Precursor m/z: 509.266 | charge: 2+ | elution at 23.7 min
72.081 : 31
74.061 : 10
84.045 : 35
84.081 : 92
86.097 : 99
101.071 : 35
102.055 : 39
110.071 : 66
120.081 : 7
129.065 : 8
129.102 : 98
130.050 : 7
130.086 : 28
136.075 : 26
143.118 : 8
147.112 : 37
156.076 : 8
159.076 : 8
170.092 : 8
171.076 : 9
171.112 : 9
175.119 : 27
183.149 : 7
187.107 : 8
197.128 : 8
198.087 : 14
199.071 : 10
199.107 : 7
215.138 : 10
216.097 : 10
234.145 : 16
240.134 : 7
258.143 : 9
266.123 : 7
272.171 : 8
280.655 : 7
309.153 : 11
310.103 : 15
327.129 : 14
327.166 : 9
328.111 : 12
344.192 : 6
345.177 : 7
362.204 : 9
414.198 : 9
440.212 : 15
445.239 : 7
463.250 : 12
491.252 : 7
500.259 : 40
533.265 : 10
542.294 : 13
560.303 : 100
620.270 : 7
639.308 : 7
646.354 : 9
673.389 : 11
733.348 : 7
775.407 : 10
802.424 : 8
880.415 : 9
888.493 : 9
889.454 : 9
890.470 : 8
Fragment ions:
147.112 → y1 +K
234.145 → y2 +S
362.204 → y3 +Q
463.250 → y4 +T
560.303 → y5 +P
280.655 → y5^2
673.389 → y6 +L
802.424 → y7 +E
889.454 → y8 +S
445.239 → y8^2
216.097 → b2 +QS
129.102 → y1-18
130.086 → y1-17
344.192 → y3-18
345.177 → y3-17
542.294 → y5-18
198.087 → b2-18
199.071 → b2-17
327.129 → b3-18
328.111 → b3-17
440.212 → b4-18
101.071 → a1
500.259 → prec-18^2
171.112 → int(PT-28)
199.107 → int(PT)
309.153 → int(PTQ-18)
327.166 → int(PTQ)
414.198 → int(PTQS)
74.061 → Imm-T
84.045 → Imm-E-18
84.081 → Imm-K-17
86.097 → Imm-L/I
102.055 → Imm-E
Interpretation: QSELPTQSK
Assignment confidence: very high, 99%
PTMs: none | Molecular formula: C42H72N12O17 | Monoisotopic mass: 1016.5138 Da | Protein: CCR4-NOT transcription complex subunit 11 (Cnot11, Q9CWN7) | Location: 224-232 | Order taken from the database: none

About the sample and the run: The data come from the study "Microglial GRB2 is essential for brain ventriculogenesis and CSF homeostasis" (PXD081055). The biological material was derived from Mus musculus. The sample: material: whole brain; genotype: microglia-specific Grb2 knockout (Cx3cr1-Cre Grb2 fl/fl); health: hydrocephalus. Enzyme used for proteolysis: trypsin. Instrument: Q Exactive Plus (fragmentation by HCD).